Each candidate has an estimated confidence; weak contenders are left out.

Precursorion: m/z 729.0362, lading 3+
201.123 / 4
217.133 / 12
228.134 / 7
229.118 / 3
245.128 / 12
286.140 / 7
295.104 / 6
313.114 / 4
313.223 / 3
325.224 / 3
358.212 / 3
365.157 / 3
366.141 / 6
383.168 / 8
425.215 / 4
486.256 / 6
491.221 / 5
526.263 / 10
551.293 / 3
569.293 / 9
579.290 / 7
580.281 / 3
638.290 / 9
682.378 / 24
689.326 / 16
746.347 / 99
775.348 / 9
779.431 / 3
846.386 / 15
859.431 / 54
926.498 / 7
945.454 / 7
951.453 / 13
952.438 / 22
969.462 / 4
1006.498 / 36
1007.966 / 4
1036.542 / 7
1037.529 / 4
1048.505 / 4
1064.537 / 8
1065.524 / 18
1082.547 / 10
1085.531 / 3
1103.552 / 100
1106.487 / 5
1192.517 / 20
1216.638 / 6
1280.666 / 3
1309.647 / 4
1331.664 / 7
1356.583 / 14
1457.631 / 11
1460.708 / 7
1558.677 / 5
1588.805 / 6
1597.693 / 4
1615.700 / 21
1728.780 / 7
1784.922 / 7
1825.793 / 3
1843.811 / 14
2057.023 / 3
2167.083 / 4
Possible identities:
1) QGGSAPVKEDLPFIGYTYSR (almost certain, 99%)
Calculated monoisotopic mass: 2184.0851 Da; Precursor mass error: +0.7 ppm; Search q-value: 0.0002; Protein match: Serine/threonine-protein kinase CBK1 (CBK1, P53894)
Fragment matches: y9+ = 1103.552 | y6+ = 746.347 | y7+ = 859.431 | y8+ = 1006.498 | int. PVKEDL = 682.378 | b10-NH3+ = 952.438 | b11-NH3+ = 1065.524 | y5+ = 689.326 | b10-H2O+ = 951.453 | int. PF = 245.128 | int. PF-CO = 217.133 | b11+ = 1082.547 | y4+ = 526.263 | int. PVKED = 569.293 | b11-H2O+ = 1064.537 | b5-H2O+ = 383.168 | y12+ = 1460.708 | b7-H2O+ = 579.290 | y15+ = 1784.922 | y11+ = 1331.664 | y10+ = 1216.638 | y13+ = 1588.805 | int. KEDL = 486.256 | b4-NH3+ = 313.114 | b10+ = 969.462 | int. DL-CO = 201.123 | y3+ = 425.215 | b13-NH3+ = 1309.647 | y19+ = 2057.023 | int. LPF = 358.212 | int. PVK = 325.224 | int. DL = 229.118

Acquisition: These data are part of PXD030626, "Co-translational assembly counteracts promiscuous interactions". The material is from Saccharomyces cerevisiae. The study asks whether structural motifs in yeast nucleoporins drive co-translational assembly of nuclear pore subcomplexes. Quantitative mass spectrometry of StrepII-tagged Nsp1 pull-downs compared complex composition between Nup57 wild-type and Nup57 mutant strains (alpha-beta domain deletion and CCS1 chimeras with Nup82). Sample details: material: affinity pull-down eluate. Protease used: trypsin. MS instrument: Orbitrap Fusion Lumos. Processing: isotope clusters collapsed and converted to charge 1; other peaks left as measured.